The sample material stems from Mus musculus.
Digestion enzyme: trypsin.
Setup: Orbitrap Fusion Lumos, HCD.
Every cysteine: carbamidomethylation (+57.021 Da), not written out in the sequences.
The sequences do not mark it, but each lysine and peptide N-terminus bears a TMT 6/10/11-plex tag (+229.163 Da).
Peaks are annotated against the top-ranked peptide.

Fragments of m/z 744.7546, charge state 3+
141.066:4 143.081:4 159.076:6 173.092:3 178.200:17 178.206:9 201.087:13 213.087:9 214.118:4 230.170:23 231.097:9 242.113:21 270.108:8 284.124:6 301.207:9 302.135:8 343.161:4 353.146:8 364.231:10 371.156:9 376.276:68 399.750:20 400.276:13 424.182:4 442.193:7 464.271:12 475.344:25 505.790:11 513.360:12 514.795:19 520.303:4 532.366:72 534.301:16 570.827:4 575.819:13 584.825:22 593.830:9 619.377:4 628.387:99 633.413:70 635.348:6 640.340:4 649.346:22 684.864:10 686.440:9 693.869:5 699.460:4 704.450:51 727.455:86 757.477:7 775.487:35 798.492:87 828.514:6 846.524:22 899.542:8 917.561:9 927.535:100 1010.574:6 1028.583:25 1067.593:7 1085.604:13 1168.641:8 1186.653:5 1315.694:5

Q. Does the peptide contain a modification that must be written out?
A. None.

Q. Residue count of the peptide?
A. The peptide is 19 residues long.

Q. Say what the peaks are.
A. 141.07 = TG-H2O internal, 143.08 = AA internal, 159.08 = TG internal, 173.09 = AT internal, 201.09 = AE internal, 213.09 = ET-H2O internal, 214.12 = AAA internal, 230.17 = tag ion, 231.10 = ET internal, 284.12 = AET-H2O internal, 301.21 = b1+, 302.14 = AET internal, 343.16 = EAAA internal, 376.28 = y1+, 400.28 = b2+, 475.34 = y2+, 513.36 = b3+, 514.80 = y9-H2O++, 532.37 = y3+, 593.83 = y11-H2O++, 628.39 = b4+, 633.41 = y4+, 686.44 = y5-H2O+, 699.46 = a5+, 704.45 = y5+, 727.46 = b5+, 757.48 = y6-H2O+, 775.49 = y6+, 798.49 = b6+, 828.51 = y7-H2O+, 846.52 = y7+, 899.54 = a7+, 917.56 = y8+, 927.54 = b7+, 1010.57 = b8-H2O+, 1028.58 = b8+, 1067.59 = b9-H2O+, 1085.60 = b9+, 1168.64 = b10-H2O+, 1186.65 = b10+, 1315.69 = b11+

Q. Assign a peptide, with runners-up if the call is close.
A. AVLDVAETGTEAAAATGVK
Confidence: 99%

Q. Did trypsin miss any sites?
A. No missed sites.